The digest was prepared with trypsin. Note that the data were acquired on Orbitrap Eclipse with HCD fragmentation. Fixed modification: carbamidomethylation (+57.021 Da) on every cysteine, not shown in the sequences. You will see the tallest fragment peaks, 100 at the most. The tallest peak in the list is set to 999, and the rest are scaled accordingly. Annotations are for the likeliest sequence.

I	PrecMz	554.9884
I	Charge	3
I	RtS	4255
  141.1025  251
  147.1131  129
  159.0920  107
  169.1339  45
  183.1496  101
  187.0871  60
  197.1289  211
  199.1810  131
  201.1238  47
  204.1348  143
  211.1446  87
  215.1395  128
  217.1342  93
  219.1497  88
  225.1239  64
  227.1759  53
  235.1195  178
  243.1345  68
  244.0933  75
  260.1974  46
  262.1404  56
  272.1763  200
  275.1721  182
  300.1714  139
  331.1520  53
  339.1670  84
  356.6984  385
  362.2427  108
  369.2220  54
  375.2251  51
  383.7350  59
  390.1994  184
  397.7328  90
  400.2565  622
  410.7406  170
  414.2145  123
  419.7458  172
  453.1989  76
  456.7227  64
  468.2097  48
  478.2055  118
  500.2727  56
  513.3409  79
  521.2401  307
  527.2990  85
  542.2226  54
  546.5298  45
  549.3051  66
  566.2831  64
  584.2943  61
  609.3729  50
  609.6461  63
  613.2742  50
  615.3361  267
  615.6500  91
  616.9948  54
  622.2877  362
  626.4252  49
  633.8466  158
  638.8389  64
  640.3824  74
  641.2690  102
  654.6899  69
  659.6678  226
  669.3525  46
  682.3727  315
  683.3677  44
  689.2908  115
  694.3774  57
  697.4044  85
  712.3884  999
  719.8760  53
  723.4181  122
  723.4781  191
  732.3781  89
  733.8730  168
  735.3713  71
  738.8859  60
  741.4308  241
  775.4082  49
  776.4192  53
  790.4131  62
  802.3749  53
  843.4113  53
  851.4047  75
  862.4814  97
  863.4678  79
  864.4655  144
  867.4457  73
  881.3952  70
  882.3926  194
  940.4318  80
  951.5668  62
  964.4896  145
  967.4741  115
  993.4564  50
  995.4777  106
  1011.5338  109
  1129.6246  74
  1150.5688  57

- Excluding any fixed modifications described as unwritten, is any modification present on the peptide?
  No.

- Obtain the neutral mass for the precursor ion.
  By the relation M = (m/z − 1.00728) × 3, M is 1661.943 Da.

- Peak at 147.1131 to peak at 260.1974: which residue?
  Between the peaks lies a gap of 113.0843, matching leucine or isoleucine (L/I), for which the residue mass is 113.0841.

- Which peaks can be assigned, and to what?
  147.11 y1; 260.20 y2; 615.34 y5; 712.39 y6; 356.70 y6^2+; 414.21 b3; 527.30 b4; 640.38 b5; 741.43 b6; 419.75 b7^2+; 951.57 b8; 500.27 y4-18; 694.38 y6-18; 723.42 b6-18; 410.74 b7-18^2+; 453.20 internal PPEE; 566.28 internal PPEEL

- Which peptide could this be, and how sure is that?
    LYHILTPLPPEELK [very strong, 99%]
Probable second peptide in the scan: ELNEEKLEKLEELTMDGAK (4+), giving 243.13 b2; 275.17 y3; 390.20 y4; 521.24 y5; 622.29 y6; 735.37 y7; 993.46 y9